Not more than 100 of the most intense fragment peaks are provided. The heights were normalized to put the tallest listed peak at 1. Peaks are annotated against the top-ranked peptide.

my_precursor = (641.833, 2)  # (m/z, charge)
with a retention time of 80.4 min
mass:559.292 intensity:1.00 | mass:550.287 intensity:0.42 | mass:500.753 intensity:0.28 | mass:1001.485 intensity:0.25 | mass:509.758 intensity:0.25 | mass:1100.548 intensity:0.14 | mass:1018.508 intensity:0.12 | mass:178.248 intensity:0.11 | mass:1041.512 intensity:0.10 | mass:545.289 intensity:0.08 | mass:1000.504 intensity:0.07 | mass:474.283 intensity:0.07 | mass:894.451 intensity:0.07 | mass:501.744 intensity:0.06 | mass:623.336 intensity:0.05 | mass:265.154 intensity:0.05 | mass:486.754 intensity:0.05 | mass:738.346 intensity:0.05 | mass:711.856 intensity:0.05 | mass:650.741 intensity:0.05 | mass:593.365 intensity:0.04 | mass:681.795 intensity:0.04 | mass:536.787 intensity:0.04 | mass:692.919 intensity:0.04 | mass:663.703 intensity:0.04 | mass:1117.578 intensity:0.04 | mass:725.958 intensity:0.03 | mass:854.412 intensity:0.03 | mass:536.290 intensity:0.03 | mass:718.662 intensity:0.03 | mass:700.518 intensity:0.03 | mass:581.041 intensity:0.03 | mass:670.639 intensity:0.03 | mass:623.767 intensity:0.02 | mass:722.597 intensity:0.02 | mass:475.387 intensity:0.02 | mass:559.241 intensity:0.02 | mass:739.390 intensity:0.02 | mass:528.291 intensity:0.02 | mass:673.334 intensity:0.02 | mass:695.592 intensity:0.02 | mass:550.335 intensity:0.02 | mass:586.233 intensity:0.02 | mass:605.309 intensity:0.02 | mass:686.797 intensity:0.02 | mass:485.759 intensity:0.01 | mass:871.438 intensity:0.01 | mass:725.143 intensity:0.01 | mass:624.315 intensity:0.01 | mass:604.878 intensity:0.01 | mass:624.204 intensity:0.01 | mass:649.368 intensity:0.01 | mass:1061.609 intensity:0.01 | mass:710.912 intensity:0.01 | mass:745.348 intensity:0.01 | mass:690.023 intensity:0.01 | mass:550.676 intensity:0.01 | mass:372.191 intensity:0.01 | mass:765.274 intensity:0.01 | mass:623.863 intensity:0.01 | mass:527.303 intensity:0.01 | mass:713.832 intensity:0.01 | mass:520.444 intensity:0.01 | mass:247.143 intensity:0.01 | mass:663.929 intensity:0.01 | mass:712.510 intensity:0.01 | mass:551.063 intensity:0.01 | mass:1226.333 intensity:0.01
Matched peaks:
265.154 → y2
738.346 → y6
894.451 → y7
1041.512 → y8
871.438 → b7
1018.508 → b8
509.758 → b8++
1117.578 → b9
559.292 → b9++
247.143 → y2-H2O
372.191 → b3-NH3
527.303 → b4-H2O
528.291 → b4-NH3
739.390 → b6-H2O
854.412 → b7-NH3
1000.504 → b8-H2O
1001.485 → b8-NH3
500.753 → b8-H2O++
1100.548 → b9-NH3
550.287 → b9-H2O++
What it could be: {"QIFRPDNFVF": "secure, 99%"}
Modifications: none | Elemental formula: C62H87N15O15 | Calculated mass: 1281.6506 Da | Matched intensity: 69% | Cleavages seen: 6 of 9 | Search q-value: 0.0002 | Measured neutral mass: 1281.651 Da | Order not fixed by the main ion series: Q1-I2, P5-N7

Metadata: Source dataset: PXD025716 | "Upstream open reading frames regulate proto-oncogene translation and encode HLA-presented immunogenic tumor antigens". The material is from Homo sapiens. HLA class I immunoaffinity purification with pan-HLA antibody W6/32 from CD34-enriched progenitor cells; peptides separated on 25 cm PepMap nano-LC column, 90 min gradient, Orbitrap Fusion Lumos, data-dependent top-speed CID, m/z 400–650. Conditions of this sample: material: CD34-enriched hematopoietic progenitor cells from mobilized blood; clinical group: benign (no hematological malignancy); extract: HLA class I peptides (W6/32 immunoaffinity); method: nano-LC-MS/MS, Orbitrap Fusion Lumos, CID, positive. These peptides were analyzed without prior protease digestion. Frag. method: CID.